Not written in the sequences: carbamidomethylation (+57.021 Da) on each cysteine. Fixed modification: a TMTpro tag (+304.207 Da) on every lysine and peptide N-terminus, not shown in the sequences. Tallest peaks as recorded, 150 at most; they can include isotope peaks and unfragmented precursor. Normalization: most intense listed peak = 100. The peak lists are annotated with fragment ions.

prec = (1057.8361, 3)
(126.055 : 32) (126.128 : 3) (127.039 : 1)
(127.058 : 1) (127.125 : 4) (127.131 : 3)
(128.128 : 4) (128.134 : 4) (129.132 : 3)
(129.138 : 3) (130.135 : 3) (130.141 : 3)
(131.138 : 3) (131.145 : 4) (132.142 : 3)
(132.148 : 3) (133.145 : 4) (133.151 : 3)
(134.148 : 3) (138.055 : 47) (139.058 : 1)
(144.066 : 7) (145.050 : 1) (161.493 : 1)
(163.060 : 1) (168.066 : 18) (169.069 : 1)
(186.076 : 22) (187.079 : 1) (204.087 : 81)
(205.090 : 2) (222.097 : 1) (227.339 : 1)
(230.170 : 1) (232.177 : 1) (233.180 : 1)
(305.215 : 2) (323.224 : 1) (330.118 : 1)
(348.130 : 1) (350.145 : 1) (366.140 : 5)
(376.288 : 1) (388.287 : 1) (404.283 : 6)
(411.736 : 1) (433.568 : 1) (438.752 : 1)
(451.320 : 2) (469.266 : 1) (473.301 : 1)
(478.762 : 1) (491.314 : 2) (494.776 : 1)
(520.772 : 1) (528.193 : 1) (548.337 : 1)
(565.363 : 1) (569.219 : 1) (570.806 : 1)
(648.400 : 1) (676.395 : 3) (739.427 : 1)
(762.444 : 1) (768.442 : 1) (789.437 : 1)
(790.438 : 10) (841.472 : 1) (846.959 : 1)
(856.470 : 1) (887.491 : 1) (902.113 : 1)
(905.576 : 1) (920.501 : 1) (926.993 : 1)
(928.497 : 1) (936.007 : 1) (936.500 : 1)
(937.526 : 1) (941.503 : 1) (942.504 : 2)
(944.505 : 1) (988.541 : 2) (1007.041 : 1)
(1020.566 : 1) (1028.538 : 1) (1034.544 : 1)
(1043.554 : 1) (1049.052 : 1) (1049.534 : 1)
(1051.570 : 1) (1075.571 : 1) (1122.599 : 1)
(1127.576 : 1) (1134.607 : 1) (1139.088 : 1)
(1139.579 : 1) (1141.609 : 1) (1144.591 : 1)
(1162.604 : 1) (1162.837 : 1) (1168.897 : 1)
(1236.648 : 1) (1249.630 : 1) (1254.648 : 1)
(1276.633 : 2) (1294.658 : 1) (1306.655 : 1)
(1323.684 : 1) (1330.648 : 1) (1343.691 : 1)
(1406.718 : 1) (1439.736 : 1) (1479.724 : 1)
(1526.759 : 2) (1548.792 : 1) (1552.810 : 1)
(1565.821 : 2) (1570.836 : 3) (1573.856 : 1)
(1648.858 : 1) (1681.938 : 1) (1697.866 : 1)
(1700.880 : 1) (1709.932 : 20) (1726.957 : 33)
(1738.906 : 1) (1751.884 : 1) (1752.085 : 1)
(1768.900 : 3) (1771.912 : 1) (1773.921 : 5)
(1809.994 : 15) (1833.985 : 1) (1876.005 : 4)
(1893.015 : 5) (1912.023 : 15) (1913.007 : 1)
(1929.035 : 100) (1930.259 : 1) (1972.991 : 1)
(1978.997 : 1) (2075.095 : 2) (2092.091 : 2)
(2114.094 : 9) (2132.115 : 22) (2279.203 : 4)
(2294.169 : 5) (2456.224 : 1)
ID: unknown
Measured neutral mass: 3170.486 Da

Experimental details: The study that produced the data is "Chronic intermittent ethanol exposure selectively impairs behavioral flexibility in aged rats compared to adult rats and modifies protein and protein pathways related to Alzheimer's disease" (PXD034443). Material from Rattus norvegicus was analysed. The sample: material: hippocampus; time: young adult (8 weeks old at start); tmt mix: ethanol gavage and water gavage rats; fraction: 1. The enzyme used for digestion was trypsin. Acquired on Q Exactive HF.